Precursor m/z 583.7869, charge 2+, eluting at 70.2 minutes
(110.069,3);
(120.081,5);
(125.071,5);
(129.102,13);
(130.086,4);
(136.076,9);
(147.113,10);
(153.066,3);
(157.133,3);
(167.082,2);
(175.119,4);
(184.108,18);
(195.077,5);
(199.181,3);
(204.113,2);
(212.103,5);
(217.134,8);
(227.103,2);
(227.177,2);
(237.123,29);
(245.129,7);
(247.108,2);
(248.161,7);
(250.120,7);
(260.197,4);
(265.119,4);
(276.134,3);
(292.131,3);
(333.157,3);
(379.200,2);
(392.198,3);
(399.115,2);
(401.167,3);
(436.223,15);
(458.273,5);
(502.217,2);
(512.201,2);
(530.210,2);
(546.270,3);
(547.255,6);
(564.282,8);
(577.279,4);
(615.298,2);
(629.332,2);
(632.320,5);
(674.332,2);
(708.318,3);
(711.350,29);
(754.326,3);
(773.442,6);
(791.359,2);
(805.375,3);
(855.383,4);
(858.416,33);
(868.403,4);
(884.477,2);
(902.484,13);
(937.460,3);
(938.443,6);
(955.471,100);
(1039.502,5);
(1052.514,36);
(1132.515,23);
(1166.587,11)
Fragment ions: y1 = 147.113, y2 = 248.161, y3 = 379.200, y4 = 436.223, y5 = 564.282, y6 = 711.350, y7 = 858.416, y8 = 955.471, b2 = 212.103, y1-H2O = 129.102, y1-NH3 = 130.086, y5-H2O = 546.270, y5-NH3 = 547.255, y8-H2O = 937.460, y8-NH3 = 938.443, b2-NH3 = 195.077, b3-NH3 = 292.131, a2 = 184.108, internal PF-CO = 217.134, internal PF = 245.129, internal FQ = 276.134, internal FQG = 333.157, internal PFF = 392.198, internal PFFQG = 577.279, internal PPFFQG = 674.332, internal PFFQGM = 708.318, F immonium = 120.081
Putative peptide: NPPFFQGMTK (very high, 99%)
Precursor error: +0.2 ppm | Share of listed intensity explained: 58% | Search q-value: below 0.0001 | Neutral mass: 1165.559 Da | Residues whose order the peaks leave open: N1-P2

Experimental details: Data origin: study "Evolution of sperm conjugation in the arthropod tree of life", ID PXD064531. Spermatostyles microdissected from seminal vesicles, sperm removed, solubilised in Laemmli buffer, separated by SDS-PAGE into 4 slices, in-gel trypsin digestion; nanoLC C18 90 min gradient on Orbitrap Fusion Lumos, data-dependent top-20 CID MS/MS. Recorded for this sample: organism: Cuerna striata; material: spermatostyles (pooled from several males); extract: SDS-PAGE gel slice, in-gel tryptic digest; fraction: gel slice 2. Enzyme: trypsin. Acquisition instrument: Orbitrap Fusion Lumos.